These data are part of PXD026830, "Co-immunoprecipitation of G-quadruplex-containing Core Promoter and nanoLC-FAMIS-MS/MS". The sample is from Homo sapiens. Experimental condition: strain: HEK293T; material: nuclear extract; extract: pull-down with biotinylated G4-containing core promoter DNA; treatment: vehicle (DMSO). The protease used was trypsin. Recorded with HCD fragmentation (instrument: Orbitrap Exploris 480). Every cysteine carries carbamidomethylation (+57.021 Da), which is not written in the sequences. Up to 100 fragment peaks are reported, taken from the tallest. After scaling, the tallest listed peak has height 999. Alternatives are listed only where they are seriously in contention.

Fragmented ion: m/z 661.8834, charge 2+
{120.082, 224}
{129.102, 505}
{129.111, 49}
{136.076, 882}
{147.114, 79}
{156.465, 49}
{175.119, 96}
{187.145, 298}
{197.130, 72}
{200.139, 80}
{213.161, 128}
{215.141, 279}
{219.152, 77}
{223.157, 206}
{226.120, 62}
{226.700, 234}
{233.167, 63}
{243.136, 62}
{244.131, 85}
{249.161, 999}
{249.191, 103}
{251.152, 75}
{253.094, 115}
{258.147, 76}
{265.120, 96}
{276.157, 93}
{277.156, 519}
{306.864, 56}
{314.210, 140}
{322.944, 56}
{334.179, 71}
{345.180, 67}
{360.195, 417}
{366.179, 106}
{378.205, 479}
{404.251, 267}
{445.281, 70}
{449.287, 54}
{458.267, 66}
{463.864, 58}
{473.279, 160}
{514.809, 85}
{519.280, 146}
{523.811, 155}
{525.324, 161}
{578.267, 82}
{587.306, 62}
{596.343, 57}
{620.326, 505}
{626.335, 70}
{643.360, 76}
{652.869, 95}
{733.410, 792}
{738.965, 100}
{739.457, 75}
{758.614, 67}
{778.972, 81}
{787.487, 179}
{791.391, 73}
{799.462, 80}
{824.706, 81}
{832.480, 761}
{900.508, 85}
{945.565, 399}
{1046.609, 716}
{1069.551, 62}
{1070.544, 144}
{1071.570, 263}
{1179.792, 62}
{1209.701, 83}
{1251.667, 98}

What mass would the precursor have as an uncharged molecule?
Neutral mass = 2 × (m/z − 1.00728) = 1321.752 Da.

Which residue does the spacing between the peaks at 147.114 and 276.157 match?
The gap is 129.043, which matches glutamate (E), residue mass 129.043.

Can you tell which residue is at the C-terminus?
K, that is, lysine.

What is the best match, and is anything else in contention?
LYTLVITDKEK
Confidence in the match: very strong, 99%

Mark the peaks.
147.114  y1
276.157  y2
404.251  y3
519.280  y4
620.326  y5
733.410  y6
832.480  y7
945.565  y8
473.279  y8(2+)
1046.609  y9
523.811  y9(2+)
277.156  b2
378.205  b3
129.102  y1-18
258.147  y2-18
514.809  y9-18(2+)
596.343  y10-18(2+)
360.195  b3-18
249.161  a2
652.869  prec-18(2+)
187.145  internal TL-28
197.130  internal TL-18
213.161  internal LV
215.141  internal TL
244.131  internal DK
265.120  internal YT
314.210  internal TLV
345.180  internal TDK
136.076  imm(Y)